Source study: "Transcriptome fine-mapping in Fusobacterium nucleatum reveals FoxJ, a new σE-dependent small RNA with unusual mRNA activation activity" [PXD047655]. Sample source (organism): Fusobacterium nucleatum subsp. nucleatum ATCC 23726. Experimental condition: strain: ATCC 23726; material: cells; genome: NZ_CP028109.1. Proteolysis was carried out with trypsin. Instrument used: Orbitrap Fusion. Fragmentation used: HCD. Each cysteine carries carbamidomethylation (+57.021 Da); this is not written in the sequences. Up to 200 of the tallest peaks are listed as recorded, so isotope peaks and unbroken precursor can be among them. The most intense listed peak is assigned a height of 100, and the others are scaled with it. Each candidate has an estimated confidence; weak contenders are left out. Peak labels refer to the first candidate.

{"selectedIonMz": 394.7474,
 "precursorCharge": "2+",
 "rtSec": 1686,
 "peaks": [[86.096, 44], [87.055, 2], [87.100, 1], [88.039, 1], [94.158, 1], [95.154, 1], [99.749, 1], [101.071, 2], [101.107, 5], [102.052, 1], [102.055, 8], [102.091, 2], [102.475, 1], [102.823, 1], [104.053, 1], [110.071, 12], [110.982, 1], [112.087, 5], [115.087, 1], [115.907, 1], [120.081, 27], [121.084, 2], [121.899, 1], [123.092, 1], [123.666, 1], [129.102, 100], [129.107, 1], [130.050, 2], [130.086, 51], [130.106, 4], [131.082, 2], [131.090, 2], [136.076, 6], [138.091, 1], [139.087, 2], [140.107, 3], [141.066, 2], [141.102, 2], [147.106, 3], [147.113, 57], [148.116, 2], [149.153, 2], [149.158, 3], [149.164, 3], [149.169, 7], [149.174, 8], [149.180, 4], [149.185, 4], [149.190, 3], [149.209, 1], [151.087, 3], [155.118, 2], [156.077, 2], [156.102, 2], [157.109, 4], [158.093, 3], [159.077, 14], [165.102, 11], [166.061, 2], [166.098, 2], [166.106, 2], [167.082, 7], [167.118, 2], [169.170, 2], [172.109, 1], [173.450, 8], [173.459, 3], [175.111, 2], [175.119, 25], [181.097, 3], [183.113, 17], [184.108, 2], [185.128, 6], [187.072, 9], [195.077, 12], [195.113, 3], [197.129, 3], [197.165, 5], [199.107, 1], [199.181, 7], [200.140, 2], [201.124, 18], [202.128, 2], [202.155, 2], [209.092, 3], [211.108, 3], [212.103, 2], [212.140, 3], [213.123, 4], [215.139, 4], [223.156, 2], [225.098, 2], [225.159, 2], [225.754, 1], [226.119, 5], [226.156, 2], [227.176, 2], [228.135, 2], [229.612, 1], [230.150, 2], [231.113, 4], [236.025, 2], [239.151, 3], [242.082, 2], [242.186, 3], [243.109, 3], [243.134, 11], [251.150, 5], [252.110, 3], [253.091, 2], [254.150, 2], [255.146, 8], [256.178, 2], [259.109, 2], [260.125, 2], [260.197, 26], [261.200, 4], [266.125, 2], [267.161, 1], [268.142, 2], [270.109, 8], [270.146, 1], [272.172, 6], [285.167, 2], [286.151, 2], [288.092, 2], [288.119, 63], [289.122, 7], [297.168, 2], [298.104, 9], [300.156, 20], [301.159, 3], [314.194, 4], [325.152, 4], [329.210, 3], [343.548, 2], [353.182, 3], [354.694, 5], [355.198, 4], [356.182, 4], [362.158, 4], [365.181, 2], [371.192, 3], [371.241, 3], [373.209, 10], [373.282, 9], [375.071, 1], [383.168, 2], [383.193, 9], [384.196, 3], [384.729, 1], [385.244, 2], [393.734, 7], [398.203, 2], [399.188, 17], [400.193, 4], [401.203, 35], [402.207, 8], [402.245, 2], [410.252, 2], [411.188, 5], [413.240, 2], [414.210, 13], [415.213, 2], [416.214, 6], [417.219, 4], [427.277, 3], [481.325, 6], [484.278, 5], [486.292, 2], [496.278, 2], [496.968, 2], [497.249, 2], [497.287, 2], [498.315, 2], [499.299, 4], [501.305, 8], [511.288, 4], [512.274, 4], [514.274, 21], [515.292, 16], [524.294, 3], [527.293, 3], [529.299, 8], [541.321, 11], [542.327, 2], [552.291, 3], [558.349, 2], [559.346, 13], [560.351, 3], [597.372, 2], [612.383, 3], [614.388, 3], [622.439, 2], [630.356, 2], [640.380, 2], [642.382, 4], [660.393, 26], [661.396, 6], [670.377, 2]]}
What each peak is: y1+ (147.113); y2+ (260.197); y3+ (373.282); y5+ (559.346); y6+ (660.393); b2+ (230.150); b4+ (416.214); b5+ (529.299); b6+ (642.382); y1-H2O+ (129.102); y1-NH3+ (130.086); y2-H2O+ (242.186); b2-H2O+ (212.140); b2-NH3+ (213.123); b3-NH3+ (270.146); b4-H2O+ (398.203); b4-NH3+ (399.188); b5-H2O+ (511.288); b5-NH3+ (512.274); a1+ (101.107); a2+ (202.155); a5+ (501.305); a6+ (614.388); internal TGE-H2O (270.109); internal TGE (288.119); internal GEL (300.156); internal TGEL (401.203); internal GELI (413.240); Imm-L/I (86.096); Imm-E (102.055); Imm-L/I isotope (87.100); y1-NH3+ isotope (131.090); y1+ isotope (148.116); y2+ isotope (261.200); internal TGE isotope (289.122); internal GEL isotope (301.159); b4-NH3+ isotope (400.193); internal TGEL isotope (402.207); b4+ isotope (417.219); y5+ isotope (560.351); y6+ isotope (661.396)
Match: KTGELIK
Probability correct: 0.95
Modified residues: none
Formula: C35H65N9O11
Theoretical neutral mass: 787.4804 Da
Share of listed intensity explained: 48%
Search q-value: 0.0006
Protein's organism: Fusobacterium nucleatum
Measured neutral mass: 787.480 Da
Stretches of unproven order: G3-E4